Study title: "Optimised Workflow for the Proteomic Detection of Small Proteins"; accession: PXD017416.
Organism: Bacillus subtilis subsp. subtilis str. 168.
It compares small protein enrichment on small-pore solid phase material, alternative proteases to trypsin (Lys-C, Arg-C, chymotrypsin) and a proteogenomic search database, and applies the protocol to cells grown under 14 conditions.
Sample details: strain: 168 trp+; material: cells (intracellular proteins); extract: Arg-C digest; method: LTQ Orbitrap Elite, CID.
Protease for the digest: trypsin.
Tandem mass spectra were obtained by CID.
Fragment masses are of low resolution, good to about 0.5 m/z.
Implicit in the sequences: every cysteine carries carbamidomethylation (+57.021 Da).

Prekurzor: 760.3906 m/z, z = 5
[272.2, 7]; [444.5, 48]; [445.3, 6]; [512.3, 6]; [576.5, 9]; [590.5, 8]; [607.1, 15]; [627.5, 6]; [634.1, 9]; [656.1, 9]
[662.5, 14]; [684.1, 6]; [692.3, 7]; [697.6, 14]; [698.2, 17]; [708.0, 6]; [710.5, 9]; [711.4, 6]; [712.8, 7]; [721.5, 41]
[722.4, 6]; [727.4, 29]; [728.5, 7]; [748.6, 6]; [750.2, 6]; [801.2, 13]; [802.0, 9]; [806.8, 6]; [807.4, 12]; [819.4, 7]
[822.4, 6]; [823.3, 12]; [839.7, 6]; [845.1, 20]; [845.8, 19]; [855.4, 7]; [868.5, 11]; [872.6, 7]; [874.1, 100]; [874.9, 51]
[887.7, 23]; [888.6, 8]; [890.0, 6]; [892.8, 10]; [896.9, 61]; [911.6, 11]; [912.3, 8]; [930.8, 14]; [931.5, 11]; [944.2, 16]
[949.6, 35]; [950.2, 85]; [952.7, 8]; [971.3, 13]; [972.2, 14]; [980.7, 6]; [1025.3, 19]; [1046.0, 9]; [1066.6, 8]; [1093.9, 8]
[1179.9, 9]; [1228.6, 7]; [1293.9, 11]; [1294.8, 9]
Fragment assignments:
ion	m/z
y8 2+	444.5
b12 2+	590.5
y11 2+	607.1
b13 2+	634.1
y6	662.5
y19 3+	697.6
b7-NH3	710.5
y20 3+	721.5
b7	727.4
b7 isotope	728.5
b8-NH3	807.4
y15 2+	822.4
y23 3+	845.1
y24 3+	874.1
y8	887.7
y8 isotope	888.6
y25 3+	911.6
y26 3+	930.8
y27 3+	949.6
b9	952.7
b28 3+	971.3
y19 2+	1046.0
b11	1066.6
b12	1179.9
b25 2+	1293.9
Peptide candidates:
  SKPTQANPQGGISNQEAPIHVSNVMPLDPKTGEVTR [high]
Matched intensity: 48% | Protein match: Large ribosomal subunit protein uL24 (rplX, P0CI78) | Location: 45-80 | Taxon: Bacillus subtilis | Measured neutral mass: 3796.917 Da | Termini: one end was not made by the enzyme | Order not shown by the fragments: S1-N7, P8-Q9, N14-E16, P18-V21, S22-M25, P26-D28, P29-K30, T31-R36